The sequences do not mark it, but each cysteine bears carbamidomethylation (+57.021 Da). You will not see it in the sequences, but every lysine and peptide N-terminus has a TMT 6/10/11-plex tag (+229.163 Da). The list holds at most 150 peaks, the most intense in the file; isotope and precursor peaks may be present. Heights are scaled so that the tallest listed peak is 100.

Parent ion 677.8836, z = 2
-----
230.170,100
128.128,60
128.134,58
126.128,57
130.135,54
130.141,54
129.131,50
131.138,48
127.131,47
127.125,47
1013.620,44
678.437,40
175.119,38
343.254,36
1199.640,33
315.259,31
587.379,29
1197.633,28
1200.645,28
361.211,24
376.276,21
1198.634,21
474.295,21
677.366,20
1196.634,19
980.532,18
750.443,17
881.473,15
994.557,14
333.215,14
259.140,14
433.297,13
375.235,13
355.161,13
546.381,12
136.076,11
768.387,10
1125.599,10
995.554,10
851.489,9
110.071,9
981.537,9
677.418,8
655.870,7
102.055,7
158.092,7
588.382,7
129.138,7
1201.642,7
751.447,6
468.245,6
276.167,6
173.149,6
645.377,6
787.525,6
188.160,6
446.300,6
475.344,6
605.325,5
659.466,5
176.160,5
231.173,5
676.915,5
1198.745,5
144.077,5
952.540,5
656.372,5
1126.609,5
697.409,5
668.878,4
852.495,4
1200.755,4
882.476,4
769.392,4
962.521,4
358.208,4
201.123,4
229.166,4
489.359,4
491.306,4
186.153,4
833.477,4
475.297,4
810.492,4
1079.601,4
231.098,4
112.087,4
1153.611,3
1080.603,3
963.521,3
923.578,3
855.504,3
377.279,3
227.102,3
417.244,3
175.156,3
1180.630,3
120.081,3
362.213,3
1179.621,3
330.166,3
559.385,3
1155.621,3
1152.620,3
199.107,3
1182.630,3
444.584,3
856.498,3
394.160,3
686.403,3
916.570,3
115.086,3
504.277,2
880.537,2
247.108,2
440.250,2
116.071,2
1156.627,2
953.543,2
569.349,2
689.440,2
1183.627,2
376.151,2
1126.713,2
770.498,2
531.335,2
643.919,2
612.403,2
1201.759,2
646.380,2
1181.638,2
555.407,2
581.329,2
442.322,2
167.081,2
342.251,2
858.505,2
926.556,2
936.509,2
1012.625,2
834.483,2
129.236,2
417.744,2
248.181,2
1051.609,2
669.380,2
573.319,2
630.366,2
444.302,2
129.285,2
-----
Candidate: MLLYTEVTR
Posterior probability: 99%
Calculated mass: 1353.7529 Da
Error: -0.2 ppm
Intensity explained: 61%
Backbone bonds with an ion: 8 of 8
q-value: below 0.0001
Taxon: Rattus norvegicus
Measured neutral mass: 1353.753 Da
Ion assignments: 102.055 -> imm. E; 112.087 -> imm. R-17; 126.128 -> reporter; 127.125 -> reporter; 127.131 -> reporter; 128.128 -> reporter; 128.134 -> reporter; 129.131 -> reporter; 129.138 -> reporter; 130.135 -> reporter; 130.141 -> reporter; 131.138 -> reporter; 136.076 -> imm. Y; 158.092 -> y1-17; 175.119 -> y1; 230.170 -> intact tag; 231.173 -> intact tag iso1; 259.140 -> y2-17; 276.167 -> y2; 330.166 -> int TEV; 333.215 -> a1; 358.208 -> y3-17; 361.211 -> b1; 362.213 -> b1 iso1; 375.235 -> y3; 376.151 -> int YTE-18; 394.160 -> int YTE; 446.300 -> a2; 474.295 -> b2; 475.297 -> b2 iso1; 504.277 -> y4; 559.385 -> a3; 587.379 -> b3; 588.382 -> b3 iso1; 605.325 -> y5; 668.878 -> prec-18^2; 669.380 -> prec-18^2 iso1; 750.443 -> b4; 751.447 -> b4 iso1; 768.387 -> y6; 769.392 -> y6 iso1; 833.477 -> b5-18; 834.483 -> b5-18 iso1; 851.489 -> b5; 852.495 -> b5 iso1; 881.473 -> y7; 882.476 -> y7 iso1; 952.540 -> a6; 953.543 -> a6 iso1; 962.521 -> b6-18; 963.521 -> b6-18 iso1; 980.532 -> b6; 981.537 -> b6 iso1; 994.557 -> y8; 995.554 -> y8 iso1; 1051.609 -> a7; 1079.601 -> b7; 1080.603 -> b7 iso1

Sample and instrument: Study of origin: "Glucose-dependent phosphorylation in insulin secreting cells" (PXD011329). Derived from Rattus norvegicus. Conditions of this sample: strain: INS-1E; material: cell lysate; medium: Krebs-Ringer bicarbonate HEPES buffer; multiplexed conditions: high glucose 16.7 mM and low glucose 2.5 mM at 5, 30 and 60 min. Proteins were proteolysed with trypsin. Recorded on LTQ Orbitrap Elite.